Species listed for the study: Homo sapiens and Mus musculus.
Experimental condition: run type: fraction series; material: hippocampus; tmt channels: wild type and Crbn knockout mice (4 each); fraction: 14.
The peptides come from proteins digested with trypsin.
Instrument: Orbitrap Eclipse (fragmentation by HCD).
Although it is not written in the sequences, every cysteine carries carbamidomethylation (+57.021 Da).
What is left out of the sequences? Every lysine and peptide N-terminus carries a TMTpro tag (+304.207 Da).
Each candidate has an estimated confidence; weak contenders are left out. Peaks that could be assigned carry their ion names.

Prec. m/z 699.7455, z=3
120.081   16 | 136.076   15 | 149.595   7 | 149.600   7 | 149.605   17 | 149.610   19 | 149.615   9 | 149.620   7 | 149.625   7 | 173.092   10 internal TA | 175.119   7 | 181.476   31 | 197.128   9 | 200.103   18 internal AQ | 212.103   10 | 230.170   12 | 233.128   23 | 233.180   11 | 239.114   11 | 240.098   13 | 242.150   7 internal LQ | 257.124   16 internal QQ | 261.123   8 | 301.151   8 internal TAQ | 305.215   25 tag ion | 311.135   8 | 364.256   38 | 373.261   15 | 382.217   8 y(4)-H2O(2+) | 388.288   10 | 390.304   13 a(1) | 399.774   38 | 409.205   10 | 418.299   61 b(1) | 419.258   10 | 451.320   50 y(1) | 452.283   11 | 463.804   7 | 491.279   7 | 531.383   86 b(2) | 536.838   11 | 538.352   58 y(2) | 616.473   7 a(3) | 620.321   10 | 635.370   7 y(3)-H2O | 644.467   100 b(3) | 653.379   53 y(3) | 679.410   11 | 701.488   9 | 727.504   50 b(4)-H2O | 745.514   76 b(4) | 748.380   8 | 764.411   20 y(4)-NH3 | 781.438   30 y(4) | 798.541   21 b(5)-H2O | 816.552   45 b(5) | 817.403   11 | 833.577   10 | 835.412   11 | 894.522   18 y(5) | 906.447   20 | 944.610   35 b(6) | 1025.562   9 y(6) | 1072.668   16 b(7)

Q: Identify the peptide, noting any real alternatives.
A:
1. LLLTAQQMLQDSK | 99%

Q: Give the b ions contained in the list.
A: b1, b2, b3, b4, b5, b6 and b7.

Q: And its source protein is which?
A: Serine/threonine-protein kinase N1 (PKN1, Q16512, Homo sapiens), residues 162 to 174 (not unique: other genes encoding it, 1).

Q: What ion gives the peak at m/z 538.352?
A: m/z 538.352 represents y(2), namely the last 2 residues (SK), charge 1+.

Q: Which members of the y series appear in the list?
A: y1, y2, y3, y4, y5 and y6.